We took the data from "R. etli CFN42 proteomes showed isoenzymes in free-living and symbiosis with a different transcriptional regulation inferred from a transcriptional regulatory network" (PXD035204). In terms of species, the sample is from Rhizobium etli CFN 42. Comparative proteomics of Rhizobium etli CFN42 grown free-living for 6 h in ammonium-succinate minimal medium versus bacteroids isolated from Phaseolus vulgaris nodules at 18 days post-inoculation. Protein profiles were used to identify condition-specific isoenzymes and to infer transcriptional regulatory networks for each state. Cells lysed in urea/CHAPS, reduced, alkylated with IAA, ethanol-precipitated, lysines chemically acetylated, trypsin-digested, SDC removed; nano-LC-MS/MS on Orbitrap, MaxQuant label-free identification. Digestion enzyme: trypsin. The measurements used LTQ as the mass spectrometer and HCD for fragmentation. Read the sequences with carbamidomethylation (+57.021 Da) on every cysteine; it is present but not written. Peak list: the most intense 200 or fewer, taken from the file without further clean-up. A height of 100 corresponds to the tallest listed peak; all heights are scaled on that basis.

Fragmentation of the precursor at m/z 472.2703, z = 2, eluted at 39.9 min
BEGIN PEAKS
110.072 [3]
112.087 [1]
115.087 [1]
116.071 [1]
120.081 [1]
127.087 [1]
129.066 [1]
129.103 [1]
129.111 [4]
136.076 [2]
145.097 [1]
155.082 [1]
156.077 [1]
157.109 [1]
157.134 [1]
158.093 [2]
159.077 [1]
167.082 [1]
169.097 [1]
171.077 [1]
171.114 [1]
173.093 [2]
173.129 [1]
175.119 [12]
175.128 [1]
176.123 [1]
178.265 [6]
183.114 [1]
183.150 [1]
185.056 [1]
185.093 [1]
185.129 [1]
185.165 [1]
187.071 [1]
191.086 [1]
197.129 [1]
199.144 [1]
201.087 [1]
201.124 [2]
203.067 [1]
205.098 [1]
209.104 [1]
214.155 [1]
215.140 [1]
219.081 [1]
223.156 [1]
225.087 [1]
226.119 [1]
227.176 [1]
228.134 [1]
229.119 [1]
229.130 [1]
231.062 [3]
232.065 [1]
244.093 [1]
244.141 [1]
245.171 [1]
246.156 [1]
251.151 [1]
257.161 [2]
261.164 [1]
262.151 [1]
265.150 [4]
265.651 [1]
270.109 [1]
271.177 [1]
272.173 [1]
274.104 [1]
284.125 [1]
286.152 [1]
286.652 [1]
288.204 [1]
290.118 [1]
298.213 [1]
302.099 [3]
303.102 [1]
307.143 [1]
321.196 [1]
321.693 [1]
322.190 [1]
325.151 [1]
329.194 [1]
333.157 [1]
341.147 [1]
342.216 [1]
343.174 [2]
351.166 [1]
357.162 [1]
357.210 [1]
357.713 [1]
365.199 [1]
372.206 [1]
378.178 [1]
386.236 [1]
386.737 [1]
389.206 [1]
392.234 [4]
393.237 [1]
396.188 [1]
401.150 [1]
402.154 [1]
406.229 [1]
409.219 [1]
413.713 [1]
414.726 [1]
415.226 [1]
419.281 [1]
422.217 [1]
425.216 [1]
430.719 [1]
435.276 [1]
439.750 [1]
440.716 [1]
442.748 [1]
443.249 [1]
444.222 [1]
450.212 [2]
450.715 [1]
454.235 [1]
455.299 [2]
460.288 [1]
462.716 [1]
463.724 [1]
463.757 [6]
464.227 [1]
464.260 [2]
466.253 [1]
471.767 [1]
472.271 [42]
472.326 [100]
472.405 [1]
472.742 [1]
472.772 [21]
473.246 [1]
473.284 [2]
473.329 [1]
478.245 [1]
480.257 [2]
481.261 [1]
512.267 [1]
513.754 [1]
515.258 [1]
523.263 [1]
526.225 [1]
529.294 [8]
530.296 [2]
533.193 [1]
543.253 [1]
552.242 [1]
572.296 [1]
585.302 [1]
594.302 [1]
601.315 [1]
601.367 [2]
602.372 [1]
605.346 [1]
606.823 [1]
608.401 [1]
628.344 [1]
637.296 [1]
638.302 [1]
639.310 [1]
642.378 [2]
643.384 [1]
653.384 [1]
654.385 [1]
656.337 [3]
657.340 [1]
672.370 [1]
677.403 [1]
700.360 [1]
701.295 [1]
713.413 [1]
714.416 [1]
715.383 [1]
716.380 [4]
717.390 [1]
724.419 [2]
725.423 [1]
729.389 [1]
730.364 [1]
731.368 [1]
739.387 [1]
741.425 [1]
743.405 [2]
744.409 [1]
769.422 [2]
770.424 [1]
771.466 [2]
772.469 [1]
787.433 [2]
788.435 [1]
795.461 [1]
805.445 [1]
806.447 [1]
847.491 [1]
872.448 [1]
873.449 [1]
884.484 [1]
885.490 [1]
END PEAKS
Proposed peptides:
  RADEALLR, 99%
Modifications: none; Mass error: +1.4 ppm; Explained intensity: 25%; Cleavages seen: 5 of 7; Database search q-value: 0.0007
Matched peaks: y1 at 175.119 | y2 at 288.204 | y5 at 601.367 | y7 at 787.433 | b3 at 343.174 | b5 at 543.253 | b6 at 656.337 | b7 at 769.422 | y1-H2O at 157.109 | y1-NH3 at 158.093 | y2-NH3 at 271.177 | y4-NH3 at 455.299 | b5-NH3 at 526.225 | b6-NH3 at 639.310 | a5 at 515.258 | a6 at 628.344 | a7 at 741.425 | prec-NH3++ at 463.757 | prec++ at 472.271 | internal ALL at 298.213 | R-NH3 immonium at 112.087 | y1 isotope at 176.123 | prec-NH3++ isotope at 464.260 | y5 isotope at 602.372 | b6 isotope at 657.340 | b7 isotope at 770.424 | y7 isotope at 788.435